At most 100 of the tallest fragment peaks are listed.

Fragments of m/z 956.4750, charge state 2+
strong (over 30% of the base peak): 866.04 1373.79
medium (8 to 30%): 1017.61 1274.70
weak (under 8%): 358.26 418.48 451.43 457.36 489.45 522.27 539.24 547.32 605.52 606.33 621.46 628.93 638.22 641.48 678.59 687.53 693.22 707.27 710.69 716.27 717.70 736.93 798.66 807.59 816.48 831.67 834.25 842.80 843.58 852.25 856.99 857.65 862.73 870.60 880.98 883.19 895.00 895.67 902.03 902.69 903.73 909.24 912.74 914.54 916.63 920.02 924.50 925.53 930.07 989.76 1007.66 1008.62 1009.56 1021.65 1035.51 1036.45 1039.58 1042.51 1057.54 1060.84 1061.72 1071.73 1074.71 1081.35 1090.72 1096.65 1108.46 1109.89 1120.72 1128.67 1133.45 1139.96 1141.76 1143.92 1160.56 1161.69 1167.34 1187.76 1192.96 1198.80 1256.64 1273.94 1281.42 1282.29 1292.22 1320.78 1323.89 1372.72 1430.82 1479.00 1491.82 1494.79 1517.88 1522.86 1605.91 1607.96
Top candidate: [iTRAQ8plex]-LEC[Carbamidomethyl]YFGSLVGSNVY - 99%
Modifications: an iTRAQ 8-plex tag on the N-terminus and carbamidomethylation on C3
Formula: C80[13C]7H130N19[15N]O26S
Explained intensity: 28%
Bond coverage: 10 of 13
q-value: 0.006
Observed mass: 1910.935 Da
Ions assigned:
- b1, 418.48
- y5-NH3, 522.27
- y5, 539.24
- b2, 547.32
- y6, 638.22
- b4, 870.60
- y9, 895.67
- b5, 1017.61
- y10, 1042.51
- b6, 1074.71
- b7, 1161.69
- b8-H2O, 1256.64
- b8, 1274.70
- b9, 1373.79
- b10, 1430.82
- y13, 1494.79
- b11, 1517.88

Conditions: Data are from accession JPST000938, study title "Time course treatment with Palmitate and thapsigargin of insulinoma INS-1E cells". The sample derives from Rattus rattus. Sample details: material: INS-1E insulinoma cells; strain: INS-1E. The sample was digested using trypsin. These are CID spectra acquired on LTQ Orbitrap Velos. Fragment masses are of low resolution, good to about 0.5 m/z.